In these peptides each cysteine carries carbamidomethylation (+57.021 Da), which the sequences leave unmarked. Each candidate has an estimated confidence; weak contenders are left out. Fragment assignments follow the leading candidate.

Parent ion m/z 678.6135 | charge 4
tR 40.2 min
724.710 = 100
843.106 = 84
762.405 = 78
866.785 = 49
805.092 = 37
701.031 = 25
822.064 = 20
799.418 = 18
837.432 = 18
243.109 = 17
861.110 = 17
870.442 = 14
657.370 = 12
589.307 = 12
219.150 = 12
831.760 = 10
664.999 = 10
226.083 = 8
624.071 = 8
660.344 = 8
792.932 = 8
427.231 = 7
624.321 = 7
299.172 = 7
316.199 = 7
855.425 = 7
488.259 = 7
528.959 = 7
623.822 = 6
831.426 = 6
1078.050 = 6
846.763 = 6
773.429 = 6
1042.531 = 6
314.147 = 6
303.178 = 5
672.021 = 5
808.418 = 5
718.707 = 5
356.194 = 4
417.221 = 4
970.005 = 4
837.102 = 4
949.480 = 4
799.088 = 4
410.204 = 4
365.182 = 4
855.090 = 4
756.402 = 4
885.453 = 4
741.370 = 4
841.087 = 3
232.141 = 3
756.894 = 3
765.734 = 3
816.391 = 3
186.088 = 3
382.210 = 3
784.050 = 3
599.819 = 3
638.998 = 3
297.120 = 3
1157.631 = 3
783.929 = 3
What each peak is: 303.18 is y2 +QR, 417.22 is y3 +N, 488.26 is y4 +A, 589.31 is y5 +T, 660.34 is y6 +A, 773.43 is y7 +L, 1157.63 is y11, 657.37 is y12++ +R, 792.93 is y14++ +RD, 528.96 is y14+++, 639.00 is y17+++ +QSD, 672.02 is y18+++ +V, 701.03 is y19+++ +S, 724.71 is y20+++ +A, 762.41 is y21+++ +L, 805.09 is y22+++ +Q, 843.11 is y23+++ +N, 866.79 is y24+++ +A, 299.17 is b3 +LAN, 427.23 is b4 +Q, 970.01 is b18++, 756.40 is y7-NH3, 885.45 is y8-NH3, 783.93 is y14-H2O++, 949.48 is y17-NH3++, 1042.53 is y19-NH3++, 1078.05 is y20-NH3++, 410.20 is b4-NH3, 186.09 is internal-AN, 243.11 is internal-NQ, 314.15 is internal-ANQ, 356.19 is internal-NQL
Best candidate: LANQLASVQSDRDRLAAELATANQR (0.99)
Calculated monoisotopic mass: 2710.4111 Da
Error: +5.1 ppm
Matched intensity: 70%
Cleavages seen: 17 of 24
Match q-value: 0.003
From protein: Putative Outer membrane protein, OmpA/MotB family (NITINOP_3176, A0A0S4L0I5)
Position in protein: 113-137
Measured neutral mass: 2710.425 Da
Residues the ladder does not order: Q9-D11, R12-D13, L15-E18, Q24-R25

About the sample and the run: Sample origin: Candidatus Nitrospira inopinata. The proteins had been digested by trypsin. Note that the data were acquired on Q Exactive HF with HCD fragmentation.